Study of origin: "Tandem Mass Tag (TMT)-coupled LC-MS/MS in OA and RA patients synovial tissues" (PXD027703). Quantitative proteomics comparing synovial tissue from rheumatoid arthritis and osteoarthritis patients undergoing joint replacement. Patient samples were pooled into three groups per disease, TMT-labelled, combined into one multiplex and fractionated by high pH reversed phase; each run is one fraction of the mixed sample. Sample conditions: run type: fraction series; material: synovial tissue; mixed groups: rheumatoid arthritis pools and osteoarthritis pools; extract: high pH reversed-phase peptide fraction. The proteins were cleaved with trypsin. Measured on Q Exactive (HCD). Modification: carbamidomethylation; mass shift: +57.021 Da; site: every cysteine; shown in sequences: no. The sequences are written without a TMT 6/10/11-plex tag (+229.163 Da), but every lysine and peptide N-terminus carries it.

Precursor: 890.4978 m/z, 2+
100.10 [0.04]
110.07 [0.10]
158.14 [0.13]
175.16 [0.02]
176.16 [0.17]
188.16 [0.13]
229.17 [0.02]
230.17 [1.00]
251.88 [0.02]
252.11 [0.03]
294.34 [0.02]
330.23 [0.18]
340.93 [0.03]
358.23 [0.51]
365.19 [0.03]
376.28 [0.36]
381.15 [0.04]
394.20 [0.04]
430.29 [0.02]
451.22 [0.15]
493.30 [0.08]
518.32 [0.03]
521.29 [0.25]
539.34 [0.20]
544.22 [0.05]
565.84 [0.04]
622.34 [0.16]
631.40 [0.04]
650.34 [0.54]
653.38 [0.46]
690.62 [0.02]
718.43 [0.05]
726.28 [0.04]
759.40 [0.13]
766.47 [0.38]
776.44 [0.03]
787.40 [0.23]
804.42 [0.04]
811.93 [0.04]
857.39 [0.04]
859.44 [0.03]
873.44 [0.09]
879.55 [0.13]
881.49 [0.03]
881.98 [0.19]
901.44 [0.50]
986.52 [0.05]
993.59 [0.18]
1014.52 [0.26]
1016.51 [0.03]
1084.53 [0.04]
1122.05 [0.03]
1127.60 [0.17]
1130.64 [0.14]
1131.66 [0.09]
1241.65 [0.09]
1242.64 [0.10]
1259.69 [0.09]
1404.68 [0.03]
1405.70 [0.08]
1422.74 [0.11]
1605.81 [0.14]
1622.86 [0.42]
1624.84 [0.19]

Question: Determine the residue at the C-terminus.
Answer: Lysine, written K.

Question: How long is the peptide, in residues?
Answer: Residue count: 10.

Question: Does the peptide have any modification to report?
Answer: None to report.

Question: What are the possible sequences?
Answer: QYEHNIINYK
Match probability: 99%

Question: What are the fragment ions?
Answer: H immonium at 110.07 | intact tag at 230.17 | int HN at 252.11 | a1 at 330.23 | b1 at 358.23 | int HNI at 365.19 | y1 at 376.28 | int EHN at 381.15 | b5^2 at 451.22 | a2 at 493.30 | b2 at 521.29 | y2 at 539.34 | int YEHN at 544.22 | a3 at 622.34 | b3 at 650.34 | y3 at 653.38 | a4 at 759.40 | y4 at 766.47 | b4 at 787.40 | a5 at 873.44 | y5 at 879.55 | p-18^2 at 881.49 | p-17^2 at 881.98 | b5 at 901.44 | a6 at 986.52 | y6 at 993.59 | b6 at 1014.52 | b7 at 1127.60 | y7 at 1130.64 | b8 at 1241.65 | b8 M+1 at 1242.64 | y8 at 1259.69

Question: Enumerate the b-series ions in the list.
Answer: b1, b2, b3, b4, b5, b6, b7 and b8.

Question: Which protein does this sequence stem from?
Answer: Alpha-actinin-2 (ACTN2, P35609), residues 680 to 689.